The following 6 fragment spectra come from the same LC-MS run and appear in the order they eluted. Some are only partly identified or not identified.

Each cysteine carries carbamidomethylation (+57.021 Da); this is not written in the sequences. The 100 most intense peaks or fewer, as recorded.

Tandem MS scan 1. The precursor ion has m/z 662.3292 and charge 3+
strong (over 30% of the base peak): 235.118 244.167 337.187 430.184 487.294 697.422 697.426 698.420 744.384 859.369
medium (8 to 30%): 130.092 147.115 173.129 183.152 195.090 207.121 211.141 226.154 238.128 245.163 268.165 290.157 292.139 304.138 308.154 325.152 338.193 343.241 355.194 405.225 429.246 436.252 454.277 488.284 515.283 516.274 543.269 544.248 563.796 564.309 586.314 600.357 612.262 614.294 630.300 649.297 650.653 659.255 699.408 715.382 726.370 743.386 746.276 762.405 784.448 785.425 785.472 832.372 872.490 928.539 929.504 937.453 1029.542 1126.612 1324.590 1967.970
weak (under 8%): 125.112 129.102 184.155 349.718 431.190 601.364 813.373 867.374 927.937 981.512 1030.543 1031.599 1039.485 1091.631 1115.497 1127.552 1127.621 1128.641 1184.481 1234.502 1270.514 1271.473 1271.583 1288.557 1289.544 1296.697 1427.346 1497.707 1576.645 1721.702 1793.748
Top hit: LSSS[Phospho]PHGIPTGSSPIGSVPK, probability 60%; LS[Phospho]SSPHGIPTGSSPIGSVPK, probability 20%; LSS[Phospho]SPHGIPTGSSPIGSVPK, probability 15%
These differ only in where the modification sits.
Peak labels (best match): 129.102 = y1-H2O; 147.115 = y1; 173.129 = a2; 207.121 = y4-NH3++; 226.154 = y2-H2O; 244.167 = y2; 268.165 = internal-GIP; 292.139 = internal-PHG; 343.241 = y3; 405.225 = internal-PHGI; 430.184 = b8++; 436.252 = y9++; 487.294 = y5; 515.283 = y11++; 697.426 = y7; 746.276 = b7; 784.448 = y8; 859.369 = b8; 927.937 = y19-NH3++; 1029.542 = y11; 1030.543 = y11 isotope; 1126.612 = y12; 1127.621 = y12 isotope; 1288.557 = b13; 1296.697 = y14

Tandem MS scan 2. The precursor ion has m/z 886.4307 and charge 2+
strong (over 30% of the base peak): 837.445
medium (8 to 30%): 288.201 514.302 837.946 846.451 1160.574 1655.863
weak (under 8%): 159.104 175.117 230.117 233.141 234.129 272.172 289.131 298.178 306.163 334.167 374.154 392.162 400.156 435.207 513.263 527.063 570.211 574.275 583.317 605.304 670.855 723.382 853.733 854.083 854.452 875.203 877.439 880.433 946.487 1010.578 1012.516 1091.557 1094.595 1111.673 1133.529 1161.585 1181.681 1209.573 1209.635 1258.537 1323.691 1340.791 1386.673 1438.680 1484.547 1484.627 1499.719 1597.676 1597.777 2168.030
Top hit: WFTQTASLRS[Phospho]PEIR, probability 99%
Peak labels: 175.117 = y1; 288.201 = y2; 306.163 = a2; 435.207 = b3; 514.302 = y4; 583.317 = y5-H3PO4; 605.304 = y10++; 670.855 = y12-H3PO4++; 837.445 = precursor-H3PO4++; 837.946 = precursor-H3PO4++ isotope; 877.439 = precursor-H2O++; 1010.578 = y9-H3PO4; 1091.557 = b9; 1160.574 = b10-H3PO4; 1161.585 = b10-H3PO4 isotope; 1209.573 = y10; 1258.537 = b10; 1386.673 = b12-H3PO4; 1438.680 = y12; 1484.627 = b12

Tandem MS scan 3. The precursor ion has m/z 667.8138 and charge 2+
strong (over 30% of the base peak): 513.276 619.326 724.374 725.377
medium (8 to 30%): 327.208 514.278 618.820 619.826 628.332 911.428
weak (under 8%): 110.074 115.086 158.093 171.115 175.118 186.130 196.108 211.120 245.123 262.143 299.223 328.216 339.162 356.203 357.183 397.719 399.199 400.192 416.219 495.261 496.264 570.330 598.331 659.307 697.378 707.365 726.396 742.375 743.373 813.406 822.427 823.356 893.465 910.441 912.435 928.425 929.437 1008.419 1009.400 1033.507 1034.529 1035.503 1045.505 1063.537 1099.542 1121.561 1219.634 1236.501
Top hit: VARPSSGS[Phospho]PPGSR, probability 98%
Peak labels: 158.093 = y1-NH3; 171.115 = b2; 175.118 = y1; 245.123 = y2-NH3; 299.223 = a3; 327.208 = b3; 399.199 = y4-NH3; 416.219 = y4; 495.261 = y5-H2O; 513.276 = y5; 514.278 = y5 isotope; 598.331 = b6; 618.820 = precursor-H3PO4++; 659.307 = precursor-NH3++; 724.374 = b8-H3PO4; 910.441 = y10-H3PO4; 1008.419 = y10

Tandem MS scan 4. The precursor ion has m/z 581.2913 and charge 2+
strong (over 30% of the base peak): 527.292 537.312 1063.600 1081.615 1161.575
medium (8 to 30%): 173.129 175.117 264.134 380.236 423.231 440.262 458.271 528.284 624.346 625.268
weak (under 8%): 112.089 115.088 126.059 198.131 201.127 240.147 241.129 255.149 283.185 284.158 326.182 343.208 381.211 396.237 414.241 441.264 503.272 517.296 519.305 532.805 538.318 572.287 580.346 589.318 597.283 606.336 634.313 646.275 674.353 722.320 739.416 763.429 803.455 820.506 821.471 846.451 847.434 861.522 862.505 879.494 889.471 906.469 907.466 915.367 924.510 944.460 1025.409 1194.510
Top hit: SITRS[Phospho]PPPAR, probability 99%
Peak labels: 173.129 = a2; 175.117 = y1; 284.158 = b3-H2O; 326.182 = y3-NH3; 343.208 = y3; 423.231 = y4-NH3; 440.262 = y4; 441.264 = y4 isotope; 458.271 = b4; 527.292 = b5-H3PO4; 537.312 = y5; 538.318 = y5 isotope; 572.287 = precursor-H2O++; 606.336 = y6-H3PO4; 624.346 = b6-H3PO4; 625.268 = b5; 722.320 = b6; 1161.575 = precursor

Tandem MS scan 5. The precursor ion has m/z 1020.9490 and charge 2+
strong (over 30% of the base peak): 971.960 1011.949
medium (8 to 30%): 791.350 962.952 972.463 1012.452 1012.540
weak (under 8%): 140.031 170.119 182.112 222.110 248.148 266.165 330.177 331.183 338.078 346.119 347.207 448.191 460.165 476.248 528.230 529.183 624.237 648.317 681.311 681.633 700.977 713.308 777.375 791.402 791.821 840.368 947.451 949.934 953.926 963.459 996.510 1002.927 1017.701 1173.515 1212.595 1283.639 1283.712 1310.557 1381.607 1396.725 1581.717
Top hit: ETNDSLAHKTS[Phospho]ETAEATR, probability 55%; ETNDSLAHKT[Phospho]SETAEATR, probability 30%
These differ only in where the modification sits.
Peak labels (best match): 330.177 = y3-NH3; 347.207 = y3; 460.165 = b4; 476.248 = y4; 529.183 = b5-H2O; 713.308 = b7-H2O; 777.375 = y7; 840.368 = y15-NH3++; 947.451 = y9-H3PO4; 971.960 = precursor-H3PO4++; 972.463 = precursor-H3PO4++ isotope; 1011.949 = precursor-H2O++; 1012.452 = precursor-H2O++ isotope; 1173.515 = y10; 1212.595 = y11-H3PO4; 1283.639 = y12-H3PO4; 1310.557 = y11; 1381.607 = y12; 1396.725 = y13-H3PO4; 1581.717 = y14

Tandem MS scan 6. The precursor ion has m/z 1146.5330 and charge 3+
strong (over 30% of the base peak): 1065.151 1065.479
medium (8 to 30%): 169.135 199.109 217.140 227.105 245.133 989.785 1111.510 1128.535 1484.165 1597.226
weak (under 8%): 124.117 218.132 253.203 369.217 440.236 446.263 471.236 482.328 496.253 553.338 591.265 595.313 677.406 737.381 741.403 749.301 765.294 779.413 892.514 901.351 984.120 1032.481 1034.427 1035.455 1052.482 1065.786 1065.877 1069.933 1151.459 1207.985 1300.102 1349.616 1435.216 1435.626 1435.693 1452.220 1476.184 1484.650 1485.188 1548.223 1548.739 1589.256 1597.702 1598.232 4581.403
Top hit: LMPEPTAVALLYAQQQQQLM[Oxidation]HDNMGS[Phospho]GIEK, probability 45%; LMPEPTAVALLYAQQQQQLMHDNM[Oxidation]GS[Phospho]GIEK, probability 40%
These differ only in where the modification sits.
Peak labels (best match): 217.140 = a2; 245.133 = b2; 446.263 = y4; 471.236 = b4; 553.338 = internal-PTAVAL; 1034.427 = y17++; 1069.933 = y18++; 1300.102 = y22++; 1349.616 = y23++; 1435.216 = y26-H3PO4++; 1435.693 = y25++; 1476.184 = b27-H3PO4++; 1484.165 = y26++; 1548.223 = y28-H3PO4++; 1597.226 = y28++

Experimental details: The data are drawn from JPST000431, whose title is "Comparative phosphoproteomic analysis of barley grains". The sample: organism: Hordeum vulgare; material: seed embryo; extract: phosphopeptide enrichment (HAMMOC). The peptides come from proteins digested with trypsin. Data acquired on TripleTOF 5600.